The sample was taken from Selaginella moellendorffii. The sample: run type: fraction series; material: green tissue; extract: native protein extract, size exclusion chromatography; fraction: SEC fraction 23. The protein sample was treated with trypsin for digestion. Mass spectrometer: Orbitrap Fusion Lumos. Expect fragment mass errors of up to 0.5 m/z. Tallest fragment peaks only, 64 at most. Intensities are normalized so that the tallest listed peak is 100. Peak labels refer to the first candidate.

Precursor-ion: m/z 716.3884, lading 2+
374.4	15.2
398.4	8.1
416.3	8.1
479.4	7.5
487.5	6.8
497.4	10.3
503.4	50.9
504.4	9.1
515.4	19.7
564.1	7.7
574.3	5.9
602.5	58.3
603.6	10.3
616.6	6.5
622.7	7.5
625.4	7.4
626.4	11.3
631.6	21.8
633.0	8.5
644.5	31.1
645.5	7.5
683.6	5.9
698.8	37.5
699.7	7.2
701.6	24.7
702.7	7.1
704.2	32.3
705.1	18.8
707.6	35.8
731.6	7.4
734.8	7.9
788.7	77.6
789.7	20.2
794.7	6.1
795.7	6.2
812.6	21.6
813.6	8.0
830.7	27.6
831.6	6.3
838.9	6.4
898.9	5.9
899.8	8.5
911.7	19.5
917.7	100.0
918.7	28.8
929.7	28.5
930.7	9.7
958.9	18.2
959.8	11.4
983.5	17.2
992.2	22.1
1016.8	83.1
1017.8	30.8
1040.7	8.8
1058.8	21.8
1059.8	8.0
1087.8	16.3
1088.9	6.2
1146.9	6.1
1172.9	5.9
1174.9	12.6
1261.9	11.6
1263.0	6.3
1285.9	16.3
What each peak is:
374.4 y3
503.4 y4
602.5 y5
701.6 y6
788.7 y7
917.7 y8
1016.8 y9
1087.8 y10
1174.9 y11
1261.9 y12
631.6 y12++
416.3 b5
515.4 b6
644.5 b7
731.6 b8
830.7 b9
929.7 b10
1058.8 b11
1172.9 b12
1285.9 b13
683.6 y6-H2O
899.8 y8-H2O
622.7 y12-H2O++
398.4 b5-H2O
497.4 b6-H2O
626.4 b7-H2O
812.6 b9-H2O
911.7 b10-H2O
1040.7 b11-H2O
487.5 a6
616.6 a7
707.6 parent-H2O++
504.4 y4 13C
603.6 y5 13C
645.5 b7 13C
702.7 y6 13C
789.7 y7 13C
813.6 b9-H2O 13C
831.6 b9 13C
918.7 y8 13C
930.7 b10 13C
1017.8 y9 13C
1059.8 b11 13C
1088.9 y10 13C
1263.0 y12 13C
Interpretation: GISSAVESVVENLK (prob. 0.99)
Formula: C61H106N16O23; Theoretical neutral mass: 1430.7617 Da; Precursor mass error: +0.4 ppm; Share of listed intensity explained: 80%; Bond coverage: 12 of 13